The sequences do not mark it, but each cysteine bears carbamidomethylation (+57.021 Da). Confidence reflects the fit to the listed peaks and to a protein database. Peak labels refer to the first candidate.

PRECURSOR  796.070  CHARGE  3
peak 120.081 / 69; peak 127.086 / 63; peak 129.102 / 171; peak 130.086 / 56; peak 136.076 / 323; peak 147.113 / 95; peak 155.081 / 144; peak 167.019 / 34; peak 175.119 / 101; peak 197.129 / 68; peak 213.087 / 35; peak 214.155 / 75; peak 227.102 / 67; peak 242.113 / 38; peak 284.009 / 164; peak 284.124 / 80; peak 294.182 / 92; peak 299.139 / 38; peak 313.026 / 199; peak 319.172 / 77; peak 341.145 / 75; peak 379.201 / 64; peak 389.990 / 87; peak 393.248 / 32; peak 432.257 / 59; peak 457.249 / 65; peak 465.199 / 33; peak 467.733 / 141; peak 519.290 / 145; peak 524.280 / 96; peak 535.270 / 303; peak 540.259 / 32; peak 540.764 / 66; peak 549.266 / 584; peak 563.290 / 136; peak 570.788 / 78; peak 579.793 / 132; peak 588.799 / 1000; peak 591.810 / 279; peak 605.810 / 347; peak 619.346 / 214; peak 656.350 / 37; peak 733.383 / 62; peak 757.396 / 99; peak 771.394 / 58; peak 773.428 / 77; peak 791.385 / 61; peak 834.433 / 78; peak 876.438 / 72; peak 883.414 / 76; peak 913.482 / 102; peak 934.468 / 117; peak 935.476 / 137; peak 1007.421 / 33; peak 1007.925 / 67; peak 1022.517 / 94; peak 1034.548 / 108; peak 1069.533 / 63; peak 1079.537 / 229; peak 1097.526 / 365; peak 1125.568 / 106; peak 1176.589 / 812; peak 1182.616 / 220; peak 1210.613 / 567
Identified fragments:
- y1 +K, 147.11
- y2 +F, 294.18
- y3 +V, 393.25
- y3++, 197.13
- y5 +PE, 619.35
- y6 +N, 733.38
- y7 +T, 834.43
- y8 +T, 935.48
- y9 +S, 1022.52
- y10 +G, 1079.54
- y11 +P, 1176.59
- y11++, 588.80
- b6, 771.39
- b7 +Y, 934.47
- b7++, 467.73
- b8 +Y, 1097.53
- b8++, 549.27
- b9 +I, 1210.61
- b9++, 605.81
- y1-H2O, 129.10
- y1-NH3, 130.09
- y11-H2O++, 579.79
- b8-H2O++, 540.26
- a8, 1069.53
- a9, 1182.62
- internal PG-CO, 127.09
- internal PG, 155.08
- internal PE, 227.10
- internal PGS, 242.11
- internal NPE, 341.15
- Imm-F, 120.08
- Imm-Y, 136.08
Peptide candidates:
1. KEERVEYYIPGSTTNPEVFK (very high)
Modifications: none | Formula: C108H164N26O35 | From protein: CUB domain-containing protein 1 (CDCP1, Q9H5V8) | Species: Homo sapiens | Measured neutral mass: 2385.188 Da

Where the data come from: organism=Homo sapiens. The proteins were cleaved with trypsin. The method of fragmentation was HCD.